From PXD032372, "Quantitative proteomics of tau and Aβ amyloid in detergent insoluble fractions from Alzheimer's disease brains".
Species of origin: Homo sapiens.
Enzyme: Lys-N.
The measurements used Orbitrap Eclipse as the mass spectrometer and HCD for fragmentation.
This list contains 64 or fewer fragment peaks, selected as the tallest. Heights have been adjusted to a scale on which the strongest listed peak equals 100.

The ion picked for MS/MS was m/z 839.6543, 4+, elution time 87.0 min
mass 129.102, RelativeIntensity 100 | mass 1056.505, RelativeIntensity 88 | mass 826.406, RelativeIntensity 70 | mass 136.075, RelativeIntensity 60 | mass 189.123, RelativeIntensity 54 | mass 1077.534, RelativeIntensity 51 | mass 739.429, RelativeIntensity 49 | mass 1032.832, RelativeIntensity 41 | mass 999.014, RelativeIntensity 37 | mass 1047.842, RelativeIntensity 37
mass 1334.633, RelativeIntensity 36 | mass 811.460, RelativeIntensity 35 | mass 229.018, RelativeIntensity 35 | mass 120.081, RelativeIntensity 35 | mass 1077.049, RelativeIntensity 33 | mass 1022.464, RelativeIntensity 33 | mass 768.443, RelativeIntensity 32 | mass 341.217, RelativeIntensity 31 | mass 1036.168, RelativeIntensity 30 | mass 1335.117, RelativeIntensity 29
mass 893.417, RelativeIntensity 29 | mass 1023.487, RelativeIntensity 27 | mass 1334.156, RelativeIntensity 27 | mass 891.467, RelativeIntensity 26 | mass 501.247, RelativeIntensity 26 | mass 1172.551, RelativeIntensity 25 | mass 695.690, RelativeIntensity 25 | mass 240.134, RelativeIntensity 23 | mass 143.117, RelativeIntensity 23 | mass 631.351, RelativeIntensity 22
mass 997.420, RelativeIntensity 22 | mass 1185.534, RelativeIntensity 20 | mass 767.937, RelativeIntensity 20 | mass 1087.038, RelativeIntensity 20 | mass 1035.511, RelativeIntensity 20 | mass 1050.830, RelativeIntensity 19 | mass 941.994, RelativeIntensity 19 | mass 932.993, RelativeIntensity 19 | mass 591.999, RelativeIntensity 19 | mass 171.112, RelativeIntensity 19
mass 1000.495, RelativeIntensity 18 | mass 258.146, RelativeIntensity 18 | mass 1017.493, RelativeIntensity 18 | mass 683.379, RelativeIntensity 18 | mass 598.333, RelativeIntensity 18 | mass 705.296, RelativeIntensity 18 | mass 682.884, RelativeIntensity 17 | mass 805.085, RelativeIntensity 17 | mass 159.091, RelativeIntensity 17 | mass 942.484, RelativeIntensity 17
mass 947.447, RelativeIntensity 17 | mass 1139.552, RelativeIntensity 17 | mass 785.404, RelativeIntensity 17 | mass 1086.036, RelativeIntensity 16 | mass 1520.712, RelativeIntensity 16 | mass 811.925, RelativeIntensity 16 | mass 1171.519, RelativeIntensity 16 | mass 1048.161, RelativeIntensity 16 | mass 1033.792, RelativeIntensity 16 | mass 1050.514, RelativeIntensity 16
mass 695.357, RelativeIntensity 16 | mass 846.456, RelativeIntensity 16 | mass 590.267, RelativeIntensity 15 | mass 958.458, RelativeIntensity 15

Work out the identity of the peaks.
189.123: y2
631.351: y7
893.417: y9
1022.464: y10
1185.534: y11
258.146: b2
501.247: b4
826.406: b7
682.884: b12²⁺
739.429: b13²⁺
767.937: b14²⁺
811.460: b15²⁺
891.467: b16²⁺
941.994: b17²⁺
999.014: b18²⁺
695.357: b19³⁺
1086.036: b20²⁺
1032.832: b28³⁺
1056.505: b29³⁺
171.112: y2-H2O
958.458: y10-CH4SO
240.134: b2-H2O
932.993: b17-H2O²⁺
1077.049: b20-H2O²⁺
1077.534: b20-NH3²⁺
341.217: int GLIG
136.075: immonium Y
159.091: immonium W
683.379: b12²⁺ iso1
695.690: b19³⁺ iso1
768.443: b14²⁺ iso1

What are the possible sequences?
KEGWPLDIRVGLIGSC[Carbamidomethyl]TNSSYEDM[Oxidation]GRSAAVA
ID confidence: 99%

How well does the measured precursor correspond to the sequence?
The calculated value is m/z 839.6566, and the resulting error is -2.7 ppm.

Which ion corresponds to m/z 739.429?
m/z 739.429, ion b13²⁺, the first 13 residues (KEGWPLDIRVGLI), charge 2+.